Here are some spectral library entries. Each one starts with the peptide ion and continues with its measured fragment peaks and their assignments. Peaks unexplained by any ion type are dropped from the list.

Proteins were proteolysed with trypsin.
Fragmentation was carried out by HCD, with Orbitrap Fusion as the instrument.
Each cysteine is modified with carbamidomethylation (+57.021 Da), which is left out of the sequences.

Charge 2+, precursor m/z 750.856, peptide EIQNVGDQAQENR
175.119  39 "y1"
215.138  47 "a2"
225.122  14 "b2-H2O"
243.108  17 "int QN"
243.133  11 "b2"
289.161  17 "y2"
353.181  26 "b3-H2O"
371.191  12 "b3"
418.204  11 "y3"
467.224  11 "b4-H2O"
546.262  13 "y4"
566.290  9 "b5-H2O"
584.307  10 "b5"
617.301  15 "y5"
620.789  10 "y11-H2O²⁺"
745.358  36 "y6"
860.382  13 "y7"
917.404  100 "y8"
1016.473  22 "y9"
1130.518  31 "y10"
How sure: high

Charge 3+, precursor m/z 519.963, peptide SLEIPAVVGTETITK
147.113  19 "y1"
173.128  100 "a2"
201.123  69 "b2"
248.160  21 "y2"
268.165  35 "int PAV"
330.165  64 "b3"
367.233  13 "int PAVV"
415.733  11 "y8-H2O²⁺"
443.249  26 "b4"
462.292  15 "y4"
558.317  8 "y11²⁺"
591.332  14 "y5"
611.338  27 "b6"
692.381  29 "y6"
710.407  27 "b7"
731.392  21 "y7-H2O"
749.402  98 "y7"
830.459  16 "y8-H2O"
848.469  44 "y8"
How sure: high